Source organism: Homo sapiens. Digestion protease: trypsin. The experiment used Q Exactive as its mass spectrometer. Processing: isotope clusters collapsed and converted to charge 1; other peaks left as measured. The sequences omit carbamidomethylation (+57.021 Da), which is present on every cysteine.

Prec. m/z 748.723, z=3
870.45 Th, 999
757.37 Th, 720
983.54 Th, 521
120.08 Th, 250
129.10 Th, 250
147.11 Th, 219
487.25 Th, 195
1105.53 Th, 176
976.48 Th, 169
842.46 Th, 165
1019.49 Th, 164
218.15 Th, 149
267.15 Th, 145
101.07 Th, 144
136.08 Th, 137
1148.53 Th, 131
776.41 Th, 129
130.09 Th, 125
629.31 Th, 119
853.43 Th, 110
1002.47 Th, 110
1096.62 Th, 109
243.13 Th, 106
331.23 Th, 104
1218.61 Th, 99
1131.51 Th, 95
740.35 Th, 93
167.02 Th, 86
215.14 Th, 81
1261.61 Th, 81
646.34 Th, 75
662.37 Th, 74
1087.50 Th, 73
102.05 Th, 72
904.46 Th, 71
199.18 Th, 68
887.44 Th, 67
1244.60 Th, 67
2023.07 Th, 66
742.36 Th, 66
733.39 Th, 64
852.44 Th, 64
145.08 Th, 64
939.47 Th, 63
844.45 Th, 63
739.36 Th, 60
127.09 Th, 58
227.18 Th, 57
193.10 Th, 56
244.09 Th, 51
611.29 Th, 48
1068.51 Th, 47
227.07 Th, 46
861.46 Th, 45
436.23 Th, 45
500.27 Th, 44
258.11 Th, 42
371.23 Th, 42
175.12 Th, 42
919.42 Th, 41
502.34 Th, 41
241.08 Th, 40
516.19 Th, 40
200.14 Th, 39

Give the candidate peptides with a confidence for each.
KLEEEQIILEDQNCK(+43.01)LAK
Reliability: probable
Also possible: none found

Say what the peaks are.
  101.07 Q immonium
  102.05 E immonium
  129.10 y_1-H2O
  130.09 y_1-NH3
  147.11 y_1
  199.18 int(II-CO)
  200.14 y_2-H2O
  215.14 int(LE-CO)
  218.15 y_2
  227.18 int(II)
  243.13 int(LE)
  244.09 int(DQ)
  258.11 int(EQ)
  331.23 y_3
  371.23 b_3
  500.27 b_4
  502.34 y_4
  516.19 int(EEEQ)
  611.29 b_5-H2O
  629.31 b_5
  662.37 y_5
  739.36 b_6-H2O
  740.35 b_6-NH3
  757.37 b_6
  776.41 y_6
  842.46 a_7
  852.44 b_7-H2O
  853.43 b_7-NH3
  870.45 b_7
  887.44 y_7-NH3
  904.46 y_7
  983.54 b_8
  1002.47 y_8-NH3
  1019.49 y_8
  1096.62 b_9
  1131.51 y_9-NH3
  1148.53 y_9
  1244.60 y_10-NH3
  1261.61 y_10

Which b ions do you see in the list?
b3, b4, b5, b6, b7, b8 and b9.

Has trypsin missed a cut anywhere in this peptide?
1 skipped, after K1.

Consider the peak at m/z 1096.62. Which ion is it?
Assignment for m/z 1096.62: b_9, i.e. the first 9 residues (KLEEEQIIL), charge 1+.